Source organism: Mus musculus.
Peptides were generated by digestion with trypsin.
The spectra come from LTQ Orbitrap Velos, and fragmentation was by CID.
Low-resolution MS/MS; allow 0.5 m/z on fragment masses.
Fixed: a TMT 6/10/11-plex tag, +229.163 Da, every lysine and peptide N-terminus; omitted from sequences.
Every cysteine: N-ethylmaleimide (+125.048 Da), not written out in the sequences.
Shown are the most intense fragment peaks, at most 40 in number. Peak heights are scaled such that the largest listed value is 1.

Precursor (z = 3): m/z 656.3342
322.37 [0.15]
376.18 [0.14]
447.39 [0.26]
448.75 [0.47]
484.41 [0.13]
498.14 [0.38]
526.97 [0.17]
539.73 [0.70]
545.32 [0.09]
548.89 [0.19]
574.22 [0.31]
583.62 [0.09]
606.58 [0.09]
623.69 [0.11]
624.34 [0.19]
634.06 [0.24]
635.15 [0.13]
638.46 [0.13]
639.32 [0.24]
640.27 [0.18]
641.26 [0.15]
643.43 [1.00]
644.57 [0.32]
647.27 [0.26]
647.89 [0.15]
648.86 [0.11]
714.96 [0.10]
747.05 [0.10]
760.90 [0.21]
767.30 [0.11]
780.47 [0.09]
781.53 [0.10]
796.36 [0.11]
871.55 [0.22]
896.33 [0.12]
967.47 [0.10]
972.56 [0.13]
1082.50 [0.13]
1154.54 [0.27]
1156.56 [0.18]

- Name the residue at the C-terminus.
  K (lysine).

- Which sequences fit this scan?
    ECGHDVTCPVAK (secure, 99%)

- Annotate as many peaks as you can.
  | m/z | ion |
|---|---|
| 322.37 | y4++ |
| 376.18 | y1 |
| 447.39 | y2 |
| 448.75 | b5++ |
| 498.14 | b6++ |
| 539.73 | b7-H2O++ |
| 548.89 | b7++ |
| 643.43 | y4 |
| 644.57 | y4 M+1 |
| 760.90 | b10++ |
| 781.53 | b4 |
| 796.36 | b11++ |
| 871.55 | y5 |
| 896.33 | b5 |
| 972.56 | y6 |